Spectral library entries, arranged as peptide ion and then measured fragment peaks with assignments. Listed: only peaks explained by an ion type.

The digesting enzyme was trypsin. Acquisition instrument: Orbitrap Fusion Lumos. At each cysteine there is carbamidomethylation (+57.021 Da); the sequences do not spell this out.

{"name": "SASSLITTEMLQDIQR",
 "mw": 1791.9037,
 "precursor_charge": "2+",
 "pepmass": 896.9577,
 "mz": [104.053, 131.082, 159.076, 175.119, 201.124, 228.098, 303.175, 315.130, 357.177, 416.261, 418.227, 428.213, 446.224, 531.291, 659.348, 772.431, 903.471, 1032.511, 1133.561, 1217.589, 1234.607, 1347.693, 1460.781],
 "rel": [5, 5, 11, 16, 5, 7, 6, 17, 6, 24, 8, 21, 11, 11, 16, 18, 26, 26, 40, 5, 100, 38, 4],
 "annotation": ["M immonium", "a2", "b2", "y1", "internal SL", "b3-H2O", "y2", "b4-H2O", "internal LQD", "y3", "a5", "b5-H2O", "b5", "y4", "y5", "y6", "y7", "y8", "y9", "y10-NH3", "y10", "y11", "y12"]}
P(correct): 99%

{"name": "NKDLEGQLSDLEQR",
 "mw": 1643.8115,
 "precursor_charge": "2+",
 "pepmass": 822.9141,
 "mz": [129.113, 175.119, 201.122, 225.133, 226.118, 229.117, 243.145, 244.128, 286.151, 303.177, 340.160, 341.144, 357.214, 358.171, 432.220, 443.259, 454.228, 471.255, 545.302, 582.285, 583.276, 600.294, 660.332, 747.362, 757.373, 785.382, 813.907, 814.401, 860.445, 971.480, 988.506, 1027.522, 1028.503, 1045.524, 1100.517, 1156.556, 1174.566, 1270.623, 1287.653, 1402.678, 1530.786, 1644.811],
 "rel": [3, 11, 3, 5, 29, 3, 18, 2, 5, 26, 9, 9, 2, 35, 6, 3, 2, 9, 39, 2, 2, 6, 6, 34, 2, 2, 2, 7, 34, 4, 13, 3, 5, 100, 2, 11, 63, 2, 49, 62, 12, 32],
 "annotation": ["R immonium", "y1", "internal LS", "b2-H2O", "b2-NH3", "internal DL", "b2", "internal KD", "y2-NH3", "y2", "b3-H2O", "b3-NH3", "internal KDL", "b3", "y3", "a4", "b4-NH3", "b4", "y4", "b5-H2O", "b5-NH3", "b5", "y5", "y6", "y13-NH3 2+", "b7", "p-H2O 2+", "p-NH3 2+", "y7", "y8-NH3", "y8", "y9-H2O", "y9-NH3", "y9", "b10", "y10-H2O", "y10", "y11-NH3", "y11", "y12", "y13", "p"]}
P(correct): 99%